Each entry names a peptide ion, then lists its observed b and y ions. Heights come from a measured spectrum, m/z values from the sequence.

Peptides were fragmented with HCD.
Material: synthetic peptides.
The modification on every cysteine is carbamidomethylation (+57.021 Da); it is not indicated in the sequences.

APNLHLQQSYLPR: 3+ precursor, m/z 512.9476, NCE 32
169.097; 0.294 b2
175.119; 0.186 y1
272.172; 0.466 y2
385.256; 0.438 y3
548.319; 0.786 y4
571.309; 0.425 y9^2+
635.351; 1.000 y5
684.873; 0.422 y11^2+
733.399; 0.413 y12^2+
763.410; 0.601 y6
774.426; 0.149 b7
891.468; 0.439 y7
1004.552; 0.470 y8

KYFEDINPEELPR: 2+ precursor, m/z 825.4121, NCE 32
175.119; 0.122 y1
272.172; 0.323 y2
292.166; 0.224 b2
385.256; 0.302 y3
439.234; 0.104 b3
514.298; 0.206 y4
568.277; 0.095 b4
643.341; 0.058 y5
683.304; 0.226 b5
740.394; 1.000 y6
796.388; 0.140 b6
854.437; 0.715 y7
910.430; 0.144 b7
967.521; 0.602 y8
1082.548; 0.467 y9
1211.590; 0.395 y10
1265.568; 0.059 b10
1358.659; 0.903 y11
1521.722; 0.352 y12

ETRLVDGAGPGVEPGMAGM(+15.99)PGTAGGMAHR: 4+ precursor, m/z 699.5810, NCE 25
175.119; 0.018 y1
286.142; 0.010 y5^2+
350.171; 0.011 y7^2+
400.695; 0.006 y8^2+
477.732; 0.067 y10^2+
498.759; 0.009 b10^2+
505.560; 0.057 y16^3+
527.270; 0.035 b11^2+
571.277; 0.014 y5
576.804; 0.017 b12^2+
599.351; 0.009 b5
628.298; 0.049 y6
632.955; 0.023 y20^3+
641.325; 0.024 b13^2+
651.962; 0.007 y21^3+
680.800; 0.012 y14^2+
699.336; 1.000 y7
709.310; 0.014 y15^2+
714.378; 0.029 b6
757.837; 0.279 y16^2+
771.400; 0.015 b7
800.383; 0.018 y8
803.708; 0.008 y26^3+
822.358; 0.034 y17^2+
842.437; 0.063 b8
857.405; 0.014 y9
871.892; 0.007 y18^2+
889.425; 0.014 y28^3+
899.458; 0.095 b9
948.929; 0.013 y20^2+
954.457; 0.114 y10
977.440; 0.011 y21^2+
1053.532; 0.046 b11
1152.601; 0.023 b12
1281.643; 0.048 b13

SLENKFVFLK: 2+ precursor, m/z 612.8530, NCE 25
147.113; 0.724 y1
201.123; 0.681 b2
260.197; 0.421 y2
330.166; 0.178 b3
407.265; 0.401 y3
448.274; 0.311 y7^2+
483.258; 0.060 b8^2+
506.334; 0.179 y4
512.795; 0.742 y8^2+
569.337; 0.243 y9^2+
572.304; 0.057 b5
653.402; 0.633 y5
719.372; 0.057 b6
781.497; 0.256 y6
818.441; 0.394 b7
895.540; 0.700 y7
965.509; 0.660 b8
1024.583; 1.000 y8
1078.593; 0.637 b9

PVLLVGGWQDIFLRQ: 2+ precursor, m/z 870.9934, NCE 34
147.076; 0.014 y1
197.128; 0.805 b2
303.178; 0.060 y2
310.213; 1.000 b3
416.262; 0.052 y3
423.297; 0.333 b4
522.365; 0.046 b5
563.330; 0.108 y4
676.414; 0.243 y5
791.441; 0.078 y6
919.500; 0.099 y7
1065.573; 0.010 b10
1105.579; 0.088 y8
1162.600; 0.181 y9
1219.622; 0.912 y10
1318.690; 0.513 y11
1431.774; 0.261 y12
1544.858; 0.201 y13
1643.927; 0.024 y14